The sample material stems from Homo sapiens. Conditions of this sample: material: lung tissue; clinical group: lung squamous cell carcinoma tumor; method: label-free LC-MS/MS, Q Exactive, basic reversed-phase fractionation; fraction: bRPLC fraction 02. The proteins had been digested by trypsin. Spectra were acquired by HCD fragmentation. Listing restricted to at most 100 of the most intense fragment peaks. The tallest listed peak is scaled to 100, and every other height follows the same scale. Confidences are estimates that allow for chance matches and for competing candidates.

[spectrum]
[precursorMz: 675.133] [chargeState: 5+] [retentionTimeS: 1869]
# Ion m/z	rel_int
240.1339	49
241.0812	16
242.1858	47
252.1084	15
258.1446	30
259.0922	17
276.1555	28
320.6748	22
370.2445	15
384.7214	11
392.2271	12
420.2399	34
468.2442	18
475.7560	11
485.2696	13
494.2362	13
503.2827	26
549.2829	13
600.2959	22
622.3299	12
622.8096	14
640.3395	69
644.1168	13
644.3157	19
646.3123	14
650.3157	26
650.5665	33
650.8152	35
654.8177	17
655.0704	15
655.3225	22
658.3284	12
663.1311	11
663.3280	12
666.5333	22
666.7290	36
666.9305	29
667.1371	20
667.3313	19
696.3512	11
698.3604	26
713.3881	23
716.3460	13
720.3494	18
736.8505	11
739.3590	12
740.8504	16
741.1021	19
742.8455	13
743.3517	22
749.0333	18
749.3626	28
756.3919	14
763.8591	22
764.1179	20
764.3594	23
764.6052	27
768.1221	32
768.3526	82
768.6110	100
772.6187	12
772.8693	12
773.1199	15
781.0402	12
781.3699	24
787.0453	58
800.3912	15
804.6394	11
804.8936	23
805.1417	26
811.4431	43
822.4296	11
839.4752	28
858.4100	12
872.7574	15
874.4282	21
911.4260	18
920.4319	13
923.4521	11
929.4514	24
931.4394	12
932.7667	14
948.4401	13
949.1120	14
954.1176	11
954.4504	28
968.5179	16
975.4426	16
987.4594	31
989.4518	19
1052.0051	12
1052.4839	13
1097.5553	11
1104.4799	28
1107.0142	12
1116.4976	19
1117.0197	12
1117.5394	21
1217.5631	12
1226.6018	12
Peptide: (+43.01)-LKQVEDEKNSFREQLEEEEEAKHNLEK - 0.98
Modifications: carbamylation on the N-terminus
Chemical formula: C142H227N41O54
Calculated mass: 3370.6277 Da
Intensity explained: 26%
Cleavages seen: 13 of 26
Protein match: Myosin-9 (MYH9, P35579)
Location: 1331-1357
Order not shown by the fragments: L1-V4, E5-D6, E7-K8, S10-L15, N24-L25, E26-K27
Explained peaks:
mz,ion
258.1446,y2-H2O
276.1555,y2
320.6748,y5 2+
384.7214,y6 2+
420.2399,y7 2+
475.7560,y8-H2O 2+
485.2696,y4-H2O
494.2362,internal HNLE
503.2827,y4
549.2829,y9 2+
622.3299,y5-H2O
640.3395,y5
739.3590,b6-NH3
742.8455,y12 2+
743.3517,y12 2+ M+1
749.0333,y18 3+
749.3626,y18 3+ M+1
756.3919,b6
787.0453,y19 3+
839.4752,y7
872.7574,y21 3+
954.1176,y23 3+
954.4504,y23 3+ M+1
968.5179,y8
1097.5553,y9
1226.6018,y10